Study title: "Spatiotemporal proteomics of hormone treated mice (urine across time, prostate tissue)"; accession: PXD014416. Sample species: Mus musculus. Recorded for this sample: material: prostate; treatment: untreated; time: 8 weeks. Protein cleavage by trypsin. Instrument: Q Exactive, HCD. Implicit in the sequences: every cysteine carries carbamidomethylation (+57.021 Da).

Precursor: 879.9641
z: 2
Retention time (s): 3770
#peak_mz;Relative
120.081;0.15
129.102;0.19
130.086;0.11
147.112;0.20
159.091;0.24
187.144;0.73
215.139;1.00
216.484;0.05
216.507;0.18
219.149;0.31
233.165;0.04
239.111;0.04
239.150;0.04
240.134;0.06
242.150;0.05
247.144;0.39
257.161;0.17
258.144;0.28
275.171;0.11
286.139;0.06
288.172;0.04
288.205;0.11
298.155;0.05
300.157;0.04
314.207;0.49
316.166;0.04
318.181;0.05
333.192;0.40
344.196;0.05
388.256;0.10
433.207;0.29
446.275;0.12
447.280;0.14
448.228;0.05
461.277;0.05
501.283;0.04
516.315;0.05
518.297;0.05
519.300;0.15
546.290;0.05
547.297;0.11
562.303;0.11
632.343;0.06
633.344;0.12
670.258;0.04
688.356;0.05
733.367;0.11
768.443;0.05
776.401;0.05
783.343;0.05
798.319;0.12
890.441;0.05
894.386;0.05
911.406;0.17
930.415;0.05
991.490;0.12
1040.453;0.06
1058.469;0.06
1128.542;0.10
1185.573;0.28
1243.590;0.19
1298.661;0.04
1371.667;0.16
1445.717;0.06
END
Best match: TLVFLGHTNMEQIQK
Match confidence: 0.99
Close rivals: n/a
Mods: none; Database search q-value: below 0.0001; Source protein: Complement C1r-B subcomponent (C1rb, Q8CFG9); Position in protein: 518-532; Protein's organism: Mus musculus; Observed mass: 1757.914 Da; Residues whose order the peaks leave open: T1-L2, M10-E11
Identified fragments:
120.081 → Imm-F
129.102 → y1-H2O
130.086 → y1-NH3
147.112 → y1
187.144 → a2
215.139 → b2
219.149 → int. VF-CO
242.150 → int. QI
247.144 → int. VF
257.161 → y2-H2O
258.144 → y2-NH3
275.171 → y2
314.207 → b3
318.181 → int. FLG
388.256 → y3
461.277 → b4
516.315 → y4
768.443 → b7
776.401 → y6
890.441 → y7
991.490 → y8
1128.542 → y9
1185.573 → y10
1298.661 → y11
1371.667 → b12
1445.717 → y12